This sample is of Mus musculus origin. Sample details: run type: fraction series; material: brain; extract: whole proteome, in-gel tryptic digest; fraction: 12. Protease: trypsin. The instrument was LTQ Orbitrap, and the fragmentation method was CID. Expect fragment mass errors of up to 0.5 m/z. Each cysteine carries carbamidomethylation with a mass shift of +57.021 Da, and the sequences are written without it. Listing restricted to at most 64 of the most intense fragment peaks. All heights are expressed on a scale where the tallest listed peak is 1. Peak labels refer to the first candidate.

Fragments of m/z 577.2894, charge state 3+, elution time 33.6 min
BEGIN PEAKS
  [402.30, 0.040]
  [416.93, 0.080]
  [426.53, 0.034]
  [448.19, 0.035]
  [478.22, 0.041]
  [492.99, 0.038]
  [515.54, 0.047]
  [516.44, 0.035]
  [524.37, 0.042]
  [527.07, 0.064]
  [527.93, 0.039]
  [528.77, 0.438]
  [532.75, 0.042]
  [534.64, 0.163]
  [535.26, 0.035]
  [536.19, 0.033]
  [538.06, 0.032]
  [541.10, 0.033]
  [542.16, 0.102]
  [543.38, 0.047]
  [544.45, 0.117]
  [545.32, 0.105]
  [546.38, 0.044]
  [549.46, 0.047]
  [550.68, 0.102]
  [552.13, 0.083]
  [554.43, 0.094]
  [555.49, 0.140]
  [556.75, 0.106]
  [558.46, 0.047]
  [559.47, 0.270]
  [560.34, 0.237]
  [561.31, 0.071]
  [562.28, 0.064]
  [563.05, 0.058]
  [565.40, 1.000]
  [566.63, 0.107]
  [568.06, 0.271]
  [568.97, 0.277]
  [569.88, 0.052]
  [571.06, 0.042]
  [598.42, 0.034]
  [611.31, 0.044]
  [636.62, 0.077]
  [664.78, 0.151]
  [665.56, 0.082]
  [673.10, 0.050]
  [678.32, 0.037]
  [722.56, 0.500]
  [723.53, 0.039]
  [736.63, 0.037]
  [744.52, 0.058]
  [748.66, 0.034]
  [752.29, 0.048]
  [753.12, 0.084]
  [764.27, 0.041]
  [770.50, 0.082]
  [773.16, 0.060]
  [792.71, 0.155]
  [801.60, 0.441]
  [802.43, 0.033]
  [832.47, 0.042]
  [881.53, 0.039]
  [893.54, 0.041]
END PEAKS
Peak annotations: 448.19 [y4], 678.32 [y6 +TE], 832.47 [y8 +GP], 664.78 [y13 2+], 722.56 [y14 2+ +N(+0.98)], 801.60 [y16 2+ +GT], 402.30 [b5], 770.50 [b9], 792.71 [b17 2+ or y16-H2O 2+]
Interpretation: GAGTN(+0.98)GLPTKGPTEVSDK (prob. 0.98)
PTMs: deamidation on N5 | Molecular formula: C72H120N20O29 | Precursor mass error: -3.8 ppm | Intensity explained: 21% | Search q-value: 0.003 | Residues the ladder does not order: G1-A2, G3-T4, G6-T9, G11-P12, T13-E14, V15-K18